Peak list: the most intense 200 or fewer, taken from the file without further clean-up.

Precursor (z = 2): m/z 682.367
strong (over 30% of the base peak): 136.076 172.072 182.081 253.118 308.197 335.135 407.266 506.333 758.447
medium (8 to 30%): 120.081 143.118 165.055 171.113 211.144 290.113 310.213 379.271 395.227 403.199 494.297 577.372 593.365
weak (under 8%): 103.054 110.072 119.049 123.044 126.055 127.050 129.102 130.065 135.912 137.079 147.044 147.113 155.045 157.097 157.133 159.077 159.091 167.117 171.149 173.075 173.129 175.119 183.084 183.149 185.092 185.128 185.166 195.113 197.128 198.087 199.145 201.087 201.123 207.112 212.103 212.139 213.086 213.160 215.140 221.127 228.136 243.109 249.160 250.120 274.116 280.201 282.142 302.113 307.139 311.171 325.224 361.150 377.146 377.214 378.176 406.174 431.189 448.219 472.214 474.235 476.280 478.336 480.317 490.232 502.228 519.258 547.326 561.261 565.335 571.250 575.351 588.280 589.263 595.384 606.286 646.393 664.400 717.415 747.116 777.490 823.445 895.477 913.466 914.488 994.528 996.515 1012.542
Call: GNYLASPPLVVAY, confident
Mods: none; Molecular formula: C65H98N14O18; Theoretical neutral mass: 1362.7184 Da; Explained intensity: 70%; Bonds covered: 9 of 12; Organism: Bacillus subtilis; Precursor neutral mass: 1362.719 Da; Cleavage: one end was not made by the enzyme; Stretches of unproven order: G1-N2, P7-L9
Matched peaks: y1 at 182.081, y2 at 253.118, y7 at 758.447, b2 at 172.072, b3 at 335.135, b4 at 448.219, b5 at 519.258, b6 at 606.286, b9 at 913.466, b10 at 1012.542, b2-17 at 155.045, b4-17 at 431.189, b5-17 at 502.228, b6-18 at 588.280, b6-17 at 589.263, b9-18 at 895.477, b10-18 at 994.528, a3 at 307.139, VA-28 internal at 143.118, SP-28 internal at 157.097, LA-28 internal at 157.133, AS internal at 159.077, PP-28 internal at 167.117, VA internal at 171.113, VV-28 internal at 171.149, PL-28 internal at 183.149, SP internal at 185.092, LA internal at 185.128, LV-28 internal at 185.166, PP internal at 195.113, VV internal at 199.145, PL internal at 211.144, LV internal at 213.160, PPL internal at 308.197, PLV internal at 310.213, SPPL internal at 395.227, PPLV internal at 407.266, PLVVA internal at 480.317, PPLVV internal at 506.333, PPLVVA internal at 577.372, Imm-Y at 136.076, Imm-Y isotope at 137.079, b2 isotope at 173.075, y1 isotope at 183.084

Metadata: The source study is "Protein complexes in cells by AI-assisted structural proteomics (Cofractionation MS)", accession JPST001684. The material is from Bacillus subtilis subsp. subtilis str. 168. Experimental condition: strain: 168. Enzyme used for proteolysis: trypsin. For these measurements the instrument was Q Exactive.